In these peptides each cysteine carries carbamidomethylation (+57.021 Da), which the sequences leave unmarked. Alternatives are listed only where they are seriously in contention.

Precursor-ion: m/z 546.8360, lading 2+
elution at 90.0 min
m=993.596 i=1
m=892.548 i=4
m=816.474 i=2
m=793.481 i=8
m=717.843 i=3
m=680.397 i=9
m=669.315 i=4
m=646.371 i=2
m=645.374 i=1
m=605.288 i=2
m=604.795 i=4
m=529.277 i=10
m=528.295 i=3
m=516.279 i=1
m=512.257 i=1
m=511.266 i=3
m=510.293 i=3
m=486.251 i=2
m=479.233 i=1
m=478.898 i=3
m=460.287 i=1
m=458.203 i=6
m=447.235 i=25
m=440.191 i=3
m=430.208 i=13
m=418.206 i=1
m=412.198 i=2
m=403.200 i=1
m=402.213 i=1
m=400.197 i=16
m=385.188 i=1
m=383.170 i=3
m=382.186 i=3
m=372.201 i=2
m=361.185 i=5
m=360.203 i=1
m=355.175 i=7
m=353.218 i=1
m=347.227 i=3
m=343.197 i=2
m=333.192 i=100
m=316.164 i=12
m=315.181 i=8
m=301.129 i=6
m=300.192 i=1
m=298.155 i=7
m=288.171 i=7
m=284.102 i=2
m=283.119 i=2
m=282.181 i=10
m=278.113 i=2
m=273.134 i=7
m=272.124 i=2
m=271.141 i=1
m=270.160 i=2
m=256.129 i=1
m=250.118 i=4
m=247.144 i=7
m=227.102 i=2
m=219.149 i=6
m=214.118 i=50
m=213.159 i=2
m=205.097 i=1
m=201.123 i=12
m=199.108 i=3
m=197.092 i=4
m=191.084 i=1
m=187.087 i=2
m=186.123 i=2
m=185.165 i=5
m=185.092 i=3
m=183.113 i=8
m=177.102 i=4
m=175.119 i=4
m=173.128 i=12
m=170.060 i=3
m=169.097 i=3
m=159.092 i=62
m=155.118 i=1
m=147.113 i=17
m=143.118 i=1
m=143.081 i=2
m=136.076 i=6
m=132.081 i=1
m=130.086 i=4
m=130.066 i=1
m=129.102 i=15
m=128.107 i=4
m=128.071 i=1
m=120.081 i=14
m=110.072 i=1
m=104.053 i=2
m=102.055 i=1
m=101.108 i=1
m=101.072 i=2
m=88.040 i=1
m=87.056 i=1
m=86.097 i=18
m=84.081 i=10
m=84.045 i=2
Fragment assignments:
147.113: y(1) +K
347.227: y(3) +SI
510.293: y(4) +Y
680.397: y(6) +GI
793.481: y(7) +I
892.548: y(8) +V
993.596: y(9) +T
201.123: b(2) +VT
300.192: b(3) +V
129.102: y(1)-H2O
130.086: y(1)-NH3
183.113: b(2)-H2O
282.181: b(3)-H2O
173.128: a(2)
84.081: immonium K-NH3
86.097: immonium L/I
101.108: immonium K
136.076: immonium Y
Proposed peptide: VTVIGIYSIK
Estimated probability: 0.99
Chemical formula: C52H89N11O14
Monoisotopic mass: 1091.6590 Da
Precursor error: -1.5 ppm
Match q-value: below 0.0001
Protein: DNA replication licensing factor MCM5 (NEMVEDRAFT_v1g238608, A7RIT1)
Protein's organism: Nematostella vectensis
Observed mass: 1091.657 Da

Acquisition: Derived from Nematostella vectensis. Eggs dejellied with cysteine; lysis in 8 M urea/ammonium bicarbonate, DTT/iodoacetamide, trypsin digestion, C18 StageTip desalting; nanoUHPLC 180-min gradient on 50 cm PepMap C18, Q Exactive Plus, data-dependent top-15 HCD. The enzyme used for digestion was trypsin. Fragmentation: HCD.